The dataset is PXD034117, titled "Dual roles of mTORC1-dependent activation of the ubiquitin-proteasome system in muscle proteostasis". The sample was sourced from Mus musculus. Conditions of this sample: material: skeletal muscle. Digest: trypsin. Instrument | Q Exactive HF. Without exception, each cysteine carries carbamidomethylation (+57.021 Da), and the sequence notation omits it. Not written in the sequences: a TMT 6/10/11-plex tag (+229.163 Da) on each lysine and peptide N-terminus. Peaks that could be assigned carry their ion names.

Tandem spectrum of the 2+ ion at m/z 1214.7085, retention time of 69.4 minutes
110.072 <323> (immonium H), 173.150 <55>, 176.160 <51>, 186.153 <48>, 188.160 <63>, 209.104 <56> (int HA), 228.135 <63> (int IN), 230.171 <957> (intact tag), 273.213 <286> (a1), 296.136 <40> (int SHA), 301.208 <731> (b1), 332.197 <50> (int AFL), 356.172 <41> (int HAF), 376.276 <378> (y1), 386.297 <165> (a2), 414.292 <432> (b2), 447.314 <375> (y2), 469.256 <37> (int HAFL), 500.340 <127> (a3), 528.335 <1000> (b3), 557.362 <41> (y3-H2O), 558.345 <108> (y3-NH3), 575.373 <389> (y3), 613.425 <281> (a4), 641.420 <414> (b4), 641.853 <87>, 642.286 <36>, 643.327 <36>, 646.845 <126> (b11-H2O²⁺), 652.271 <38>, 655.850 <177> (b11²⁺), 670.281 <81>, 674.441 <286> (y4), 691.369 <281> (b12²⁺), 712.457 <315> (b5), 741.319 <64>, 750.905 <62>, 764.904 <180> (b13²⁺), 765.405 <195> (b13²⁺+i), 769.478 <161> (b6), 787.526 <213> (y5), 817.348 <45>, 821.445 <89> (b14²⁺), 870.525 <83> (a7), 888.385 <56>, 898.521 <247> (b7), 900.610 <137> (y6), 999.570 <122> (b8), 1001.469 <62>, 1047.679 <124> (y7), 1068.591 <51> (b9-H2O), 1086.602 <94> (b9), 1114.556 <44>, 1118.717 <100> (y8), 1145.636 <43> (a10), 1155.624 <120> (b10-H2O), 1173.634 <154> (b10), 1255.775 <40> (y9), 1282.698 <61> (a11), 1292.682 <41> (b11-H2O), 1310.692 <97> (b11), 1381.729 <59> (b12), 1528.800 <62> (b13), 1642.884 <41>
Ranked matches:
1. AINIAGETSSHAFLLVQAK 0.99
Modifications: only the fixed ones | Chemical formula: C104[13C]8H184N26[15N]2O31 | Theoretical neutral mass: 2427.3891 Da | Error: +5.5 ppm | Share of listed intensity explained: 92% | Neutral mass: 2427.402 Da | Order not fixed by the main ion series: none